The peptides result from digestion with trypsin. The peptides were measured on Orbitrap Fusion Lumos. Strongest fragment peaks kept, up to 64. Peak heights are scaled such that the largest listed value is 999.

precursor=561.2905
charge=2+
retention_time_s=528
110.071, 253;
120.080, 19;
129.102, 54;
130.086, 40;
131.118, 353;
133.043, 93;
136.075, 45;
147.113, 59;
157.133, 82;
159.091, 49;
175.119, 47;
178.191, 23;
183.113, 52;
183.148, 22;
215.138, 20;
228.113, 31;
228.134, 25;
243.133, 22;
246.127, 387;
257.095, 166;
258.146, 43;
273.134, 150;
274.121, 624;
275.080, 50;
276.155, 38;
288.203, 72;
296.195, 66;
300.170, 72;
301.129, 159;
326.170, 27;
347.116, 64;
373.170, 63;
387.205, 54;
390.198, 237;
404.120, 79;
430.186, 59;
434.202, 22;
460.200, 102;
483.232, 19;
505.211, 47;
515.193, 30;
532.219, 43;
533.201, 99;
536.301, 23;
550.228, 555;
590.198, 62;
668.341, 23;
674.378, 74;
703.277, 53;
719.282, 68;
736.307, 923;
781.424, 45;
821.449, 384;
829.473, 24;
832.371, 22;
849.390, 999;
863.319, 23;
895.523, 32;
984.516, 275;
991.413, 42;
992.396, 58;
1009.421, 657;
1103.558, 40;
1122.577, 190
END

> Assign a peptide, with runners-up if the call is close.
HYFSLGEIR (almost certain, 98%)

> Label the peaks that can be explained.
110.071: immonium H
120.080: immonium F
136.075: immonium Y
175.119: y1
273.134: a2
288.203: y2
301.129: b2
430.186: b3-H2O
674.378: y6
821.449: y7
984.516: y8

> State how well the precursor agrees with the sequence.
Taking 561.2905 as the calculated m/z, the error equals -0.1 ppm.